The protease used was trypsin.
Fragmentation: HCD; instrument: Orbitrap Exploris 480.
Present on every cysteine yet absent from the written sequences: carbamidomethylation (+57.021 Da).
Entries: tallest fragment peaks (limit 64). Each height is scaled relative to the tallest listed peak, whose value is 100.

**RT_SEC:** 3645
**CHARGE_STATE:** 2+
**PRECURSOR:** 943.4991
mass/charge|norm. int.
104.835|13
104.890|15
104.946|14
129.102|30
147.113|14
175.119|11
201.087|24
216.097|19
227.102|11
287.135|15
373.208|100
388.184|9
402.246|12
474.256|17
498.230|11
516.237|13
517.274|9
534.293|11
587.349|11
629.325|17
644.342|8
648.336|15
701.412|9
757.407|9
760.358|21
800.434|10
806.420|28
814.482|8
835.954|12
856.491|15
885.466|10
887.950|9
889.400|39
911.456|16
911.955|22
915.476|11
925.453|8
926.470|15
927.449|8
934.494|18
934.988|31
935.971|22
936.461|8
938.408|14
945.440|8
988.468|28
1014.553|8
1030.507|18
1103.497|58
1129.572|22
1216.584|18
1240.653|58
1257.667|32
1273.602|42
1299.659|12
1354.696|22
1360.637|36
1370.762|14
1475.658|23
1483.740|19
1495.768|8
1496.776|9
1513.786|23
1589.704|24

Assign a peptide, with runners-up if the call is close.
SQATQIKVDVNDLTPEK [high]

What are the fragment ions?
129.102 is y1-H2O, 147.113 is y1, 216.097 is b2, 227.102 is internal PE, 287.135 is b3, 373.208 is y3, 388.184 is b4, 474.256 is y4, 498.230 is b5-H2O, 516.237 is b5, 629.325 is b6, 800.434 is y14^2, 835.954 is y15^2, 856.491 is b8, 915.476 is y8, 934.494 is precursor-H2O^2, 934.988 is precursor-NH3^2, 1030.507 is y9, 1129.572 is y10, 1240.653 is y11-NH3, 1257.667 is y11, 1299.659 is b12, 1370.762 is y12, 1495.768 is b14-H2O, 1496.776 is b14-NH3, 1513.786 is b14
Looks chimeric with: ALVNYSEVNEPSGDYTK [z=2] - 648.336 is b6, 1216.584 is b11, 1360.637 is b13, 1475.658 is b14